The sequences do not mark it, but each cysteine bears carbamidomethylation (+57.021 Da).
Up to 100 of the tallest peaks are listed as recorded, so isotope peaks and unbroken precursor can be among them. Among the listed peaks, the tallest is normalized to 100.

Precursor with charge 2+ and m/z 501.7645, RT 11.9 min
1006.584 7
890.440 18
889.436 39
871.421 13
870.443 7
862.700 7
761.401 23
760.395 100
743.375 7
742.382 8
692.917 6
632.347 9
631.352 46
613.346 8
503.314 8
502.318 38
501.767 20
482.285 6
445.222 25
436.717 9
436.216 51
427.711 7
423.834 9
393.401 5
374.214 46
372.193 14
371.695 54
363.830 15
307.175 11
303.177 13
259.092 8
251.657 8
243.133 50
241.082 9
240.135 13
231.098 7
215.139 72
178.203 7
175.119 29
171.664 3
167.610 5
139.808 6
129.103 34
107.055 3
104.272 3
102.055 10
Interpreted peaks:
  175.119 y1
  303.177 y2
  374.214 y3
  251.657 y4 2+
  631.352 y5
  760.395 y6
  889.436 y7
  445.222 y7 2+
  243.133 b2
  613.346 y5-H2O
  307.175 y5-H2O 2+
  742.382 y6-H2O
  371.695 y6-H2O 2+
  871.421 y7-H2O
  436.216 y7-H2O 2+
  215.139 a2
  501.767 parent 2+
  231.098 internal EE-CO
  241.082 internal EE-H2O
  259.092 internal EE
  102.055 immonium E
  372.193 y6-H2O 2+ isotope
  436.717 y7-H2O 2+ isotope
  761.401 y6 isotope
  890.440 y7 isotope
Proposed sequence: LEEEKAQR
Posterior probability: 99%
Next best: none
PTMs: none
Precursor mass error: +0.3 ppm
Matched intensity: 77%
Bonds covered: 7 of 7
Measured neutral mass: 1001.514 Da
Order not shown by the fragments: none

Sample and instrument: Precursors were fragmented using HCD. Origin: chemical peptide synthesis.